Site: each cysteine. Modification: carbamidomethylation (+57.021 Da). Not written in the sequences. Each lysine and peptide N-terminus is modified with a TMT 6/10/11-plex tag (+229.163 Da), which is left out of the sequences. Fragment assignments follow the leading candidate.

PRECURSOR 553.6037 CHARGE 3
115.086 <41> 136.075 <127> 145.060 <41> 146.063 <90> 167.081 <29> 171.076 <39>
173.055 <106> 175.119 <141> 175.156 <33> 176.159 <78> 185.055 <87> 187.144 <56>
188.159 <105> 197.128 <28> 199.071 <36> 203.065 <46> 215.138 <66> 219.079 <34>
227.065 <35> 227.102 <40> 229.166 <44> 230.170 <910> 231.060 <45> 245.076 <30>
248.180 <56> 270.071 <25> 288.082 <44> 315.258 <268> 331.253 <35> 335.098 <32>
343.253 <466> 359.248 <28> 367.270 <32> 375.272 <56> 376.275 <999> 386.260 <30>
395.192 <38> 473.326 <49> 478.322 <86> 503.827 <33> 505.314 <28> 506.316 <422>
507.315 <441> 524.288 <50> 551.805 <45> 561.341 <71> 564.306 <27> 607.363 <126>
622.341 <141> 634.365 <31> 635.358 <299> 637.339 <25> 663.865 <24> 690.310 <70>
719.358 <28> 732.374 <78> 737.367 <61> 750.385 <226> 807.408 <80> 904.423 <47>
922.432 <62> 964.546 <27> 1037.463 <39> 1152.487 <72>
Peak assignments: 376.275 = y_1 +K; 507.315 = y_2 +M; 622.341 = y_3 +D; 737.367 = y_4 +D; 343.253 = b_1 +I; 506.316 = b_2 +Y; 635.358 = b_3 +E; 750.385 = b_4 +D; 807.408 = b_5 +G; 922.432 = b_6 +D; 1037.463 = b_7 +D; 1152.487 = b_8 +D; 359.248 = y_1-NH3; 719.358 = y_4-H2O; 732.374 = b_4-H2O; 904.423 = b_6-H2O; 315.258 = a_1; 478.322 = a_2; 607.363 = a_3; 145.060 = DG-CO internal; 173.055 = DG internal; 203.065 = DD-CO internal; 227.065 = ED-H2O internal; 231.060 = DD internal; 245.076 = ED internal; 288.082 = DGD internal; 136.075 = imm. Y; 230.170 = whole tag
First choice: IYEDGDDDMK - 0.99
Chemical formula: C65[13C]8H113N13[15N]2O26S
Theoretical neutral mass: 1657.7911 Da
Backbone bonds with an ion: 9 of 9
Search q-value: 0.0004
Protein: Calcyclin-binding protein (CACYBP, Q9HB71)
Taxon: Homo sapiens
Order taken from the database: none

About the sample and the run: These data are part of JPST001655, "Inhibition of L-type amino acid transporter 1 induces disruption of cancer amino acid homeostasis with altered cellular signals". The biological material was derived from Homo sapiens. Sample details: material: biliary tract cancer cells; strain: KKU-055; time: 30 min; extract: Fe(III)-IMAC phosphopeptide enrichment. Proteins were digested with trypsin. Mass spectrometer used: Q Exactive.